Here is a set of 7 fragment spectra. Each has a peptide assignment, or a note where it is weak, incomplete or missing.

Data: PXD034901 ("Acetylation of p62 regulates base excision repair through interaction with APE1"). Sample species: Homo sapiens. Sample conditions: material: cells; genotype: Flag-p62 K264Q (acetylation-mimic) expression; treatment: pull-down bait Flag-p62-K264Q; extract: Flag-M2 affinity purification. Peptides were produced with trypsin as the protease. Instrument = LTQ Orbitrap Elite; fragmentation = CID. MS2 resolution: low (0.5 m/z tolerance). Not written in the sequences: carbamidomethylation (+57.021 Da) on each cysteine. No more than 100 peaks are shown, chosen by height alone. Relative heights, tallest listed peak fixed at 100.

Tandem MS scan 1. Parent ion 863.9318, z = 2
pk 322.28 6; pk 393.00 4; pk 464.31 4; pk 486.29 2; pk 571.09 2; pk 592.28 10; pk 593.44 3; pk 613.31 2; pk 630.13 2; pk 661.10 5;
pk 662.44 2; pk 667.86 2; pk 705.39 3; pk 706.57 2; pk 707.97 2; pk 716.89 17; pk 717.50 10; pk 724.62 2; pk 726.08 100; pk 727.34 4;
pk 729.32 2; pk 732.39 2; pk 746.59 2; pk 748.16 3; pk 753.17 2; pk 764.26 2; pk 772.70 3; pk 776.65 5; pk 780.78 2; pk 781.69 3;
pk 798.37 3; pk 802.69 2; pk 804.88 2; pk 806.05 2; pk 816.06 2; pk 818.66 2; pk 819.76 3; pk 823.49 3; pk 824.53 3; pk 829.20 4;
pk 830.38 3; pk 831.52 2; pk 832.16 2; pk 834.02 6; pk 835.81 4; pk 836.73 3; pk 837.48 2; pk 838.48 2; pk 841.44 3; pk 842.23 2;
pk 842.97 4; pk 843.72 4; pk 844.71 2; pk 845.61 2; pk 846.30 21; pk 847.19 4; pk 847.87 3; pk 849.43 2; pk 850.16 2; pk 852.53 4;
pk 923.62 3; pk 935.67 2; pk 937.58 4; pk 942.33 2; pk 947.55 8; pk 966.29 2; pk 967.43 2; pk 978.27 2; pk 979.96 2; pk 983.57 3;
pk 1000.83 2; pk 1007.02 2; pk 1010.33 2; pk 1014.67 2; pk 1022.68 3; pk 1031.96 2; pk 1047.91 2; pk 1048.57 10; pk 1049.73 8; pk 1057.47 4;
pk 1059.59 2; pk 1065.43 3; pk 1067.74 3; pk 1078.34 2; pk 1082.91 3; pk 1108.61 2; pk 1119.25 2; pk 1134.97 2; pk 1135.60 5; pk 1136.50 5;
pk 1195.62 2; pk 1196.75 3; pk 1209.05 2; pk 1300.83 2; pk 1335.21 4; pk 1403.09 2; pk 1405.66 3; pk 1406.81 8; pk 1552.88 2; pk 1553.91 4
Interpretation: [+27.9949]-FTPGTFTNQIQAAFR
Match confidence: probable
Lower-ranked matches: none found
Labelled peaks: [(322.28, "y2"), (464.31, "y4"), (592.28, "y5"), (705.39, "y6"), (947.55, "y8"), (1048.57, "y9"), (1195.62, "y10"), (726.08, "y13²⁺"), (1135.60, "b10"), (1405.66, "b13"), (1552.88, "b14"), (716.89, "y13-H2O²⁺"), (593.44, "y5 isotope"), (1049.73, "y9 isotope")]

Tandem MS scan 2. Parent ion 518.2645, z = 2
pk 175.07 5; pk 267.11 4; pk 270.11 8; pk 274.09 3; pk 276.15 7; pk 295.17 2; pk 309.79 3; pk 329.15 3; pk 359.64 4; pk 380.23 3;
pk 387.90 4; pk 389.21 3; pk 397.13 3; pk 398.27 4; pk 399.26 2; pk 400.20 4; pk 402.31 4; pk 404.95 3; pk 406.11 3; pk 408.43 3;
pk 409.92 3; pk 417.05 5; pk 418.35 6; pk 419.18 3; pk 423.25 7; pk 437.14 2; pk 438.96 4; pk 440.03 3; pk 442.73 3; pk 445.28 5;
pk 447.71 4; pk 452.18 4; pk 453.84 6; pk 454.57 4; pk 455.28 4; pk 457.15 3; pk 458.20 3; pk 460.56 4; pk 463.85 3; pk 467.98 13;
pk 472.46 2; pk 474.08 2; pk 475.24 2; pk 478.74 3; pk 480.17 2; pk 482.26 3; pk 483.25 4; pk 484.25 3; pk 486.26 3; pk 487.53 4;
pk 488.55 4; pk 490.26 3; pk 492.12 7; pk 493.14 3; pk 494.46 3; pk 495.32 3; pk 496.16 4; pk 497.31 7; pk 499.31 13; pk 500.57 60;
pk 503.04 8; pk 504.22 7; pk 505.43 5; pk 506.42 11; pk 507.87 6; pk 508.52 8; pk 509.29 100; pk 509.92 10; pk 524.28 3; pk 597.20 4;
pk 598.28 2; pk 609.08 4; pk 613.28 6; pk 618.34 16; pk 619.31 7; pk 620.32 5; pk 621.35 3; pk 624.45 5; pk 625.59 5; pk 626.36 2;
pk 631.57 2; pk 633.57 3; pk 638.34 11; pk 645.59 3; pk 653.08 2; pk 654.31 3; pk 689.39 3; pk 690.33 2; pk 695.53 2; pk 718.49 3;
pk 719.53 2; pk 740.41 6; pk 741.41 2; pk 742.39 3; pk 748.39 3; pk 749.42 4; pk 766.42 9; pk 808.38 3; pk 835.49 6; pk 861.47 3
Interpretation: [+27.9949]-IQQNTFTR
Match confidence: probable
Lower-ranked matches: none found
Labelled peaks: [(175.07, "y1"), (276.15, "y2"), (423.25, "y3"), (524.28, "y4"), (638.34, "y5"), (766.42, "y6"), (270.11, "b2"), (398.27, "b3"), (613.28, "b5"), (861.47, "b7"), (748.39, "y6-H2O"), (380.23, "b3-H2O"), (742.39, "b6-H2O"), (509.29, "parent-H2O²⁺")]

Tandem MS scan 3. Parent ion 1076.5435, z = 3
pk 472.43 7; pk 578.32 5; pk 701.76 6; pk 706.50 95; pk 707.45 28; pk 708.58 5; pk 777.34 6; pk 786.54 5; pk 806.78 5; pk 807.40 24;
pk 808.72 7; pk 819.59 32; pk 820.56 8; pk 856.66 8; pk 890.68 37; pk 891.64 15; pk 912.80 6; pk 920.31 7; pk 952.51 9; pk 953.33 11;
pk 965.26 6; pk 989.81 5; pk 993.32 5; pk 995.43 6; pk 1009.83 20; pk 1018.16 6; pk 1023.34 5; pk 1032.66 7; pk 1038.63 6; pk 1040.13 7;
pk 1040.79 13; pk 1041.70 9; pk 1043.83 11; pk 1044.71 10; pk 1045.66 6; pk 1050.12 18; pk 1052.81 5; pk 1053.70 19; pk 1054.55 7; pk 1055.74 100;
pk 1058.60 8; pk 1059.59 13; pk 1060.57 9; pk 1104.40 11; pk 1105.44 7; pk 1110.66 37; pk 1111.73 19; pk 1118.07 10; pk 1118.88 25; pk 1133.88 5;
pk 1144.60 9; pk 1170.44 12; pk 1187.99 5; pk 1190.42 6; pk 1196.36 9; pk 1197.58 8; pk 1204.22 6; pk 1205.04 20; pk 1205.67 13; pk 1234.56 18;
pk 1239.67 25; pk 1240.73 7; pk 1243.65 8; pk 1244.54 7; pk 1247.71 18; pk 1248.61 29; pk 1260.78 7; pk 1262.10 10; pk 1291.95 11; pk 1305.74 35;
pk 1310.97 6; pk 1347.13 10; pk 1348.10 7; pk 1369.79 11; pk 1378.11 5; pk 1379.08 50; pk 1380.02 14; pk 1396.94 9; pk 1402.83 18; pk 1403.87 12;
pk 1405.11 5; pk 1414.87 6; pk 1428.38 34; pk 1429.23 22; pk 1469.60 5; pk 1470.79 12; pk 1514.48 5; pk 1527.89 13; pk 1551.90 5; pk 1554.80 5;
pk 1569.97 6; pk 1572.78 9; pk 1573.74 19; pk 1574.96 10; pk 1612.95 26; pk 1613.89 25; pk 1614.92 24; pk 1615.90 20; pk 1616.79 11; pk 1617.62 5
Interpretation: TTGIVM[+15.9949]DSGDGVTHT[+27.9949]VPIYEGYALPHAILR
Match confidence: possible
Lower-ranked matches: TTGIVM[+15.9949]DSGDGVT[+27.9949]HTVPIYEGYALPHAILR [unlikely]
Localization is not certain.
Labelled peaks under the best match: [(706.50, "y6"), (819.59, "y7"), (890.68, "y8"), (1053.70, "y9"), (1110.66, "y10"), (1239.67, "y11"), (1402.83, "y12"), (1612.95, "y14"), (856.66, "y15²⁺"), (989.81, "y17²⁺"), (1040.13, "y18²⁺"), (1118.07, "y20²⁺"), (1204.22, "y22²⁺"), (1247.71, "y23²⁺"), (1428.38, "y26²⁺"), (1059.59, "b20²⁺"), (1205.04, "b23²⁺"), (1470.79, "b28²⁺"), (1196.36, "b23-H2O²⁺"), (1379.08, "y25²⁺ or b26²⁺"), (707.45, "y6 isotope"), (820.56, "y7 isotope"), (891.64, "y8 isotope"), (1054.55, "y9 isotope"), (1111.73, "y10 isotope"), (1240.73, "y11 isotope"), (1403.87, "y12 isotope"), (1613.89, "y14 isotope")]

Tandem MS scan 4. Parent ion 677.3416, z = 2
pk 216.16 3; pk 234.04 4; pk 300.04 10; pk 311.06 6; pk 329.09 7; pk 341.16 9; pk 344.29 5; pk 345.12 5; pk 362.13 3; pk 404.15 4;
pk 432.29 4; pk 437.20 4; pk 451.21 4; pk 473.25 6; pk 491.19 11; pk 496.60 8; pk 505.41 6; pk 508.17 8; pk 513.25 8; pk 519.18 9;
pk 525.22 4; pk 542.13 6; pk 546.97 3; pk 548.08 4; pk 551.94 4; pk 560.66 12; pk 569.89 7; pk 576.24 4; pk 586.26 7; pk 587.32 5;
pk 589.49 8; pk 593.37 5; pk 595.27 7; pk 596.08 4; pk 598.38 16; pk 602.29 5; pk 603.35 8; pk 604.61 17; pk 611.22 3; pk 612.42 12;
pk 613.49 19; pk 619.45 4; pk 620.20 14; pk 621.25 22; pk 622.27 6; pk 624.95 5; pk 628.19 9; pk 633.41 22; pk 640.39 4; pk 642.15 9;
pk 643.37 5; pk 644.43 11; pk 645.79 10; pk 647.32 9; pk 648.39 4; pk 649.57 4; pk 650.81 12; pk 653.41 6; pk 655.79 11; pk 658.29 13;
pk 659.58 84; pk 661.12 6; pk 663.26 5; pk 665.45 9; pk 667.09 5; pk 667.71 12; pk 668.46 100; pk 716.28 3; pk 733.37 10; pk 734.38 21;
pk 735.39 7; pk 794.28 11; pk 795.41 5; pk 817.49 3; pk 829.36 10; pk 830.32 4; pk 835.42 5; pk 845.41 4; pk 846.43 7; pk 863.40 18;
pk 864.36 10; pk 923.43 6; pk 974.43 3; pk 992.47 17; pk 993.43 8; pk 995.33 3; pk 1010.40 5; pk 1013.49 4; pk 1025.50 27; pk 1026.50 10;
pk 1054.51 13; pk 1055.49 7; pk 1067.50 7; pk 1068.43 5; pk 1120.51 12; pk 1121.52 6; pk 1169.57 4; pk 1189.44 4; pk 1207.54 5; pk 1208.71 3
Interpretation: [+27.9949]-RDHALLEEQSK
Match confidence: probable
Lower-ranked matches: none found
Labelled peaks: [(234.04, "y2"), (362.13, "y3"), (620.20, "y5"), (733.37, "y6"), (1054.51, "y9"), (1169.57, "y10"), (300.04, "b2"), (437.20, "b3"), (508.17, "b4"), (621.25, "b5"), (734.38, "b6"), (863.40, "b7"), (992.47, "b8"), (1120.51, "b9"), (1207.54, "b10"), (216.16, "y2-H2O"), (345.12, "y3-NH3"), (473.25, "y4-H2O"), (602.29, "y5-H2O"), (829.36, "y7-NH3"), (603.35, "b5-H2O"), (845.41, "b7-H2O"), (974.43, "b8-H2O"), (1189.44, "b10-H2O"), (835.42, "a7"), (491.19, "y4 or b4-NH3"), (668.46, "parent-H2O²⁺"), (622.27, "b5 isotope"), (735.39, "b6 isotope"), (830.32, "y7-NH3 isotope"), (864.36, "b7 isotope"), (993.43, "b8 isotope"), (1055.49, "y9 isotope"), (1121.52, "b9 isotope"), (1208.71, "b10 isotope")]

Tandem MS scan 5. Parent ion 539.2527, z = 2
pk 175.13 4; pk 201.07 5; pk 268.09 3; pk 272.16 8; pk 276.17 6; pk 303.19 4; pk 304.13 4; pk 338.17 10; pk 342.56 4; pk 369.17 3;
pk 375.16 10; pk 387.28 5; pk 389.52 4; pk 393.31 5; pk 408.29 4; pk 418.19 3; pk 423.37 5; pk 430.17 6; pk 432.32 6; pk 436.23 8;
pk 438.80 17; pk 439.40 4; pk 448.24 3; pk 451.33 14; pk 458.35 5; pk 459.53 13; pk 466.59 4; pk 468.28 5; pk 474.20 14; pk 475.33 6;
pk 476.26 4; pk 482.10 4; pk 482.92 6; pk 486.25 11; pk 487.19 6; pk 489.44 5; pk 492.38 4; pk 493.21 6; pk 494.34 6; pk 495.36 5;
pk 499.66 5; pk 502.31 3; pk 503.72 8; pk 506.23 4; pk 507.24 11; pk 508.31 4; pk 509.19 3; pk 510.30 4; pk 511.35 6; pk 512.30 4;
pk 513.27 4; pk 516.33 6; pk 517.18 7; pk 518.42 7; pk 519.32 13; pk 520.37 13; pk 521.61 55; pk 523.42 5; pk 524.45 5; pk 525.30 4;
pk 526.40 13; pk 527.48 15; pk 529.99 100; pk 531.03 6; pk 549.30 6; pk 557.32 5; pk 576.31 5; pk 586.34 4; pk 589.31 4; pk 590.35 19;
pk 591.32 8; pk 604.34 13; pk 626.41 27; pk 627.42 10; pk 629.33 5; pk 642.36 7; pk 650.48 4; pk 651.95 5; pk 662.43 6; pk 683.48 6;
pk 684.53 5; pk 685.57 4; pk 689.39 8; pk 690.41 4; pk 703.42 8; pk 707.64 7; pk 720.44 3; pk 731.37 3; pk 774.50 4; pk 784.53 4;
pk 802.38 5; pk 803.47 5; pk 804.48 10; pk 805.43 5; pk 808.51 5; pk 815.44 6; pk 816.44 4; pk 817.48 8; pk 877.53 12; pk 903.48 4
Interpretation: [+27.9949]-M[+15.9949]QAVQEATR
Match confidence: probable
Lower-ranked matches: none found
Labelled peaks: [(175.13, "y1"), (604.34, "y5"), (304.13, "b2"), (375.16, "b3"), (474.20, "b4"), (731.37, "b6"), (802.38, "b7"), (903.48, "b8"), (586.34, "y5-H2O"), (529.99, "parent-H2O²⁺"), (475.33, "b4 isotope")]

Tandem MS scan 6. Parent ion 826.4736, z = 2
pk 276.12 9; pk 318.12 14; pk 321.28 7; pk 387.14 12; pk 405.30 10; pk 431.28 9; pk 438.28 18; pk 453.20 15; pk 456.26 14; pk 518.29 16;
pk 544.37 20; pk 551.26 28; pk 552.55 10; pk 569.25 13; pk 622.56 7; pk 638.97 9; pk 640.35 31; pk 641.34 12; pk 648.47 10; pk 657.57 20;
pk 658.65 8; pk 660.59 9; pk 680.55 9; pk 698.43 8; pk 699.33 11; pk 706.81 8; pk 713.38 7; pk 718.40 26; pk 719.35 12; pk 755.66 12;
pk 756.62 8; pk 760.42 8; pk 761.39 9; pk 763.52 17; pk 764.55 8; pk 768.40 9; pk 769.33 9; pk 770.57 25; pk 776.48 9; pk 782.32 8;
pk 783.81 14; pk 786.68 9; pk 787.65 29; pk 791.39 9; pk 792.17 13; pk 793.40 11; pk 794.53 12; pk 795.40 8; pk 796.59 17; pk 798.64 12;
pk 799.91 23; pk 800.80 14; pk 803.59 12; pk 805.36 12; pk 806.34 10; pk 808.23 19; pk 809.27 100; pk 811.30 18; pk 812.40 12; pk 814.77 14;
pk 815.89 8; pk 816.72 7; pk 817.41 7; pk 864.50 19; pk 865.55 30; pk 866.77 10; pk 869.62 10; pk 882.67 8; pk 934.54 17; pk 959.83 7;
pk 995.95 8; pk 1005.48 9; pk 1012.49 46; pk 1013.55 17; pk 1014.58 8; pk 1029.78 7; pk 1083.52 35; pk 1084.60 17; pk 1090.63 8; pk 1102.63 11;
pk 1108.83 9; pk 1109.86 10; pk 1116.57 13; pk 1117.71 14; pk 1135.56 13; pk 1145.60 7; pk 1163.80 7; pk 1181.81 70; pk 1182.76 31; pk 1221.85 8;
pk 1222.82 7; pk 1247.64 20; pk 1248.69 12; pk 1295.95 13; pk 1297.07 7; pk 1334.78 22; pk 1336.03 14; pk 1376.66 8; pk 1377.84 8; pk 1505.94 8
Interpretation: [+27.9949]-NLTNPNTVIILIGNK
Match confidence: likely
Lower-ranked matches: NLT[+27.9949]NPNTVIILIGNK [unlikely]
Localization is not certain.
Labelled peaks under the best match: [(318.12, "y3"), (431.28, "y4"), (544.37, "y5"), (657.57, "y6"), (770.57, "y7"), (869.62, "y8"), (1181.81, "y11"), (1295.95, "y12"), (648.47, "y12²⁺"), (755.66, "y14²⁺"), (1221.85, "b11"), (1334.78, "b12"), (1505.94, "b14"), (640.35, "y6-NH3"), (1163.80, "y11-H2O"), (453.20, "b4-H2O"), (551.26, "b5-NH3"), (864.50, "b8-H2O"), (1090.63, "b10-H2O"), (817.41, "parent-H2O²⁺"), (641.34, "y6-NH3 isotope"), (658.65, "y6 isotope"), (1182.76, "y11 isotope"), (1222.82, "b11 isotope"), (1297.07, "y12 isotope")]

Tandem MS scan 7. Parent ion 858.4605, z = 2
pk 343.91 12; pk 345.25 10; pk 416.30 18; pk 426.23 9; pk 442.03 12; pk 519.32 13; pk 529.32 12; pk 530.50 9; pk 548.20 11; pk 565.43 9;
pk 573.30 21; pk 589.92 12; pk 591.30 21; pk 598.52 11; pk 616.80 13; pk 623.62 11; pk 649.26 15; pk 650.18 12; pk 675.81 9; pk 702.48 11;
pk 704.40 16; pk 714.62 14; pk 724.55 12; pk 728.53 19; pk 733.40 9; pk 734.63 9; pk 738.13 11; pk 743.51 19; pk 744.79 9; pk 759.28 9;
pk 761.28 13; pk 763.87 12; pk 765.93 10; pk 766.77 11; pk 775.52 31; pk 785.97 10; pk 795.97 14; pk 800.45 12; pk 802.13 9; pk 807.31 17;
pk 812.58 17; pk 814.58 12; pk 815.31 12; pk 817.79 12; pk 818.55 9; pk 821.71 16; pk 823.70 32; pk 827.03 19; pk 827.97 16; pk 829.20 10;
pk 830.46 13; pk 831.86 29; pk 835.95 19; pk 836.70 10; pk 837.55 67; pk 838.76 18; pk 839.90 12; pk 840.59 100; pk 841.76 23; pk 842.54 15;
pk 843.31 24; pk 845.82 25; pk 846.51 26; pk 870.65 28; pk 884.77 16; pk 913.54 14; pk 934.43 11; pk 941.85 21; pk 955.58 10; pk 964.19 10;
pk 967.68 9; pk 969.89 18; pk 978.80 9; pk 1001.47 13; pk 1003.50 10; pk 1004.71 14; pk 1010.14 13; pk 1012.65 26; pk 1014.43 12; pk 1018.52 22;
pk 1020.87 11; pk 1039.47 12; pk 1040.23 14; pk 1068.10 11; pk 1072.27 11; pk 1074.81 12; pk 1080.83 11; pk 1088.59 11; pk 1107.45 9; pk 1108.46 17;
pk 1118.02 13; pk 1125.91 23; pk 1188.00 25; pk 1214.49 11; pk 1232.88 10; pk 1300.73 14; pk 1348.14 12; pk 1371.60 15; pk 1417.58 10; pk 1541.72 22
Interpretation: [+27.9949]-NTM[+15.9949]SLLAANNLLAGLR
Match confidence: probable
Lower-ranked matches: none found
Labelled peaks: [(345.25, "y3"), (416.30, "y4"), (529.32, "y5"), (870.65, "y8"), (941.85, "y9"), (1012.65, "y10"), (1125.91, "y11"), (591.30, "b5"), (704.40, "b6"), (775.52, "b7"), (846.51, "b8"), (1300.73, "b12"), (573.30, "b5-H2O")]